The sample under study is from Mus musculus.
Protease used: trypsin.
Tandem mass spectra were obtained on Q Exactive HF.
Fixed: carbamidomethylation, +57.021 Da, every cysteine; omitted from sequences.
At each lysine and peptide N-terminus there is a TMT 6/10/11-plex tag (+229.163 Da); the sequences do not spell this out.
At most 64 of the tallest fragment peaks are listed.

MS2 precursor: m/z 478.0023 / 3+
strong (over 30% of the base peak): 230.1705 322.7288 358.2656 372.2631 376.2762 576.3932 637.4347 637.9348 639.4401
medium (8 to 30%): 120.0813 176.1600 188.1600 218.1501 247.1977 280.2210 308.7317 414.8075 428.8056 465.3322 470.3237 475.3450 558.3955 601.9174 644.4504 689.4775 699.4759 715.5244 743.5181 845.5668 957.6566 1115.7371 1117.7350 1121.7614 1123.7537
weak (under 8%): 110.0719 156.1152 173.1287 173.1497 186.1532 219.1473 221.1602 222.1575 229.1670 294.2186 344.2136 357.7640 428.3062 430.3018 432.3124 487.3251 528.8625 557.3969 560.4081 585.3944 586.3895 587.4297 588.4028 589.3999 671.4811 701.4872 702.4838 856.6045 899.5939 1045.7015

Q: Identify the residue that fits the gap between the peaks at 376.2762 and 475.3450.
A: Gap 99.0688: valine (V), residue mass 99.0684.

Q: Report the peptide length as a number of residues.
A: The peptide is 7 residues long.

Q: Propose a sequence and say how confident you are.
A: KGVITVK 99%

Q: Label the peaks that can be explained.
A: 230.1705 tag ion, 294.2186 b1 2+, 322.7288 b2 2+, 358.2656 y1-H2O, 372.2631 b3 2+, 376.2762 y1, 428.8056 b4 2+, 470.3237 b5-H2O 2+, 475.3450 y2, 528.8625 b6 2+, 576.3932 y3, 587.4297 b1, 644.4504 b2, 689.4775 y4, 715.5244 a3, 743.5181 b3, 845.5668 y6, 856.6045 b4, 957.6566 b5